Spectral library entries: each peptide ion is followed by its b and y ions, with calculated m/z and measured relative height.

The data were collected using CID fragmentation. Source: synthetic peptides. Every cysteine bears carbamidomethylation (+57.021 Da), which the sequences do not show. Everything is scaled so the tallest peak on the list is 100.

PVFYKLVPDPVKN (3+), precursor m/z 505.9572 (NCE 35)
197.128 10 b2; 261.156 3 y2; 335.182 21 y6++; 344.197 3 b3; 374.723 3 b6++; 384.716 3 y7++; 424.257 28 b7++; 457.277 24 y4;
472.784 2 b8++; 530.297 15 b9++; 572.304 2 y5; 578.824 3 b10++; 586.837 8 y10++; 628.358 3 b11++; 635.355 6 b5; 660.372 100 y11++;
669.357 34 y6; 692.405 4 b12++; 709.906 13 y12++; 748.439 4 b6; 768.425 2 y7; 847.508 21 b7; 881.509 2 y8; 1059.587 3 b9;
1255.708 1 b11

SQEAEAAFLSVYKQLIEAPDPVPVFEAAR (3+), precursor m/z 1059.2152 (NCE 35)
493.277 1 y9++; 593.304 1 y5; 599.317 12 y11++; 634.835 7 y12++; 687.294 2 b7; 755.899 1 y14++; 776.886 6 b14++; 789.425 17 y7;
812.441 1 y15++; 833.428 12 b15++; 834.363 5 b8; 876.470 2 y16++; 888.494 2 y8; 889.970 13 b16++; 940.517 1 y17++; 947.447 3 b9;
954.491 26 b17++; 985.547 16 y9; 990.010 60 b18++; 1022.049 3 y18++; 1034.479 2 b10; 1038.536 2 b19++; 1100.573 4 y10; 1115.099 5 y20++;
1171.641 1 y21++; 1194.110 5 b22++; 1197.626 100 y11; 1245.176 1 y22++; 1268.663 8 y12; 1280.694 2 y23++; 1296.611 2 b12; 1365.705 2 b25++;
1380.734 1 y25++; 1397.706 7 y13; 1510.790 1 y14; 1665.848 2 b15; 1778.932 1 b16; 1907.975 2 b17; 1979.012 4 b18

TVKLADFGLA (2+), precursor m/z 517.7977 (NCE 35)
201.123 7 b2; 203.139 2 y2; 260.160 2 y3; 329.218 5 b3; 407.229 8 y4; 416.732 6 b8++; 442.302 3 b4; 473.274 100 b9++;
593.293 2 y6; 628.366 9 b6; 706.377 7 y7; 775.435 5 b7; 832.456 23 b8; 834.472 21 y8; 945.540 2 b9

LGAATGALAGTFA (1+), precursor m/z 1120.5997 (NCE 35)
542.293 9 b7; 579.314 7 y6; 655.377 22 b8; 707.372 2 y8; 726.414 26 b9; 783.436 13 b10; 808.420 7 y9; 879.457 2 y10;
884.484 37 b11; 1031.552 100 b12

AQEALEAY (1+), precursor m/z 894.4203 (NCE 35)
329.146 2 b3; 382.161 1 y3; 400.183 3 b4; 495.245 3 y4; 513.267 15 b5; 566.282 2 y5; 642.309 39 b6; 695.325 15 y6;
713.346 100 b7

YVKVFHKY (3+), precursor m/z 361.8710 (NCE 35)
182.081 7 y1; 224.121 4 y3++; 263.139 13 b2; 297.655 5 y4++; 310.176 7 y2; 319.189 1 b5++; 347.190 48 y5++; 391.234 1 b3;
411.237 90 y6++; 447.235 13 y3; 451.766 11 b7++; 460.771 100 y7++; 490.302 3 b4; 594.303 5 y4; 693.372 7 y5

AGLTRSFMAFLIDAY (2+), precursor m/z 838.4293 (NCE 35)
253.118 3 y2; 343.198 1 b4; 367.203 1 b7++; 368.145 11 y3; 468.242 1 b9++; 481.229 11 y4; 499.299 5 b5; 541.776 17 b10++;
586.331 4 b6; 594.313 24 y5; 598.318 51 b11++; 654.860 39 b12++; 667.334 4 y11++; 712.374 100 b13++; 717.858 4 y12++; 733.399 28 b7;
741.382 21 y6; 747.892 95 b14++; 774.400 3 y13++; 802.911 6 y14++; 812.419 12 y7; 864.440 29 b8; 935.477 54 b9; 943.459 5 y8;
1082.545 76 b10; 1090.528 2 y9; 1177.560 3 y10; 1195.629 56 b11; 1308.713 52 b12; 1423.740 6 b13; 1434.709 5 y12

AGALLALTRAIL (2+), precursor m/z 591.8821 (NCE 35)
245.186 3 y2; 426.271 1 b5; 434.274 7 b9++; 469.793 32 b10++; 472.324 2 y4; 497.308 2 b6; 526.335 100 b11++; 556.364 1 y11++;
573.372 4 y5; 610.392 1 b7; 686.456 1 y6; 711.440 2 b8; 757.493 2 y7; 867.541 4 b9; 938.578 36 b10; 1051.662 2 b11

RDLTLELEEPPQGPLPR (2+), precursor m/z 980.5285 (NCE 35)
482.309 2 y4; 539.330 3 y5; 599.351 3 b5; 667.389 1 y6; 711.367 4 b12++; 728.394 13 b6; 764.441 2 y7; 841.478 4 b7;
844.946 8 b15++; 861.494 100 y8; 970.520 18 b8; 990.537 7 y9; 1099.563 61 b9; 1119.579 4 y10; 1196.616 2 b10; 1232.663 15 y11;
1361.706 3 y12; 1421.727 4 b12; 1474.790 2 y13; 1478.749 3 b13; 1575.801 2 b14; 1688.885 10 b15; 1785.938 1 b16; 1803.949 3 y16

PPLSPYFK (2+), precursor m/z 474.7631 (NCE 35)
147.113 3 y1; 195.113 2 b2; 294.181 6 y2; 308.197 3 b3; 377.710 1 y6++; 395.229 4 b4; 426.237 100 y7++; 457.245 1 y3;
554.297 7 y4; 641.329 18 y5; 655.345 12 b6; 754.413 14 y6; 802.413 12 b7; 851.466 37 y7

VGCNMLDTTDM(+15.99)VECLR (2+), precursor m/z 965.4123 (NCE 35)
317.128 2 b3; 431.171 3 b4; 448.234 22 y3; 562.211 10 b5; 577.276 41 y4; 628.268 2 y10++; 675.295 13 b6; 676.345 19 y5;
790.322 20 b7; 807.352 2 y13++; 823.380 22 y6; 887.367 11 y14++; 891.370 8 b8; 915.878 9 y15++; 938.407 40 y7; 992.418 4 b9;
1039.455 34 y8; 1107.445 14 b10; 1140.502 59 y9; 1254.480 6 b11; 1255.529 100 y10; 1353.548 14 b12; 1368.613 48 y11; 1482.591 15 b13;
1499.654 9 y12; 1613.697 9 y13; 1642.622 3 b14; 1755.706 7 b15

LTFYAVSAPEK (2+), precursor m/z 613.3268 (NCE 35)
215.139 15 b2; 276.155 2 y2; 362.207 5 b3; 373.208 55 y3; 444.245 100 y4; 506.261 32 y9++; 525.271 15 b4; 531.277 85 y5;
556.785 4 y10++; 596.308 26 b5; 630.346 76 y6; 695.376 33 b6; 701.383 91 y7; 782.408 34 b7; 853.445 21 b8; 864.446 62 y8;
1011.515 95 y9; 1079.541 5 b10; 1112.562 7 y10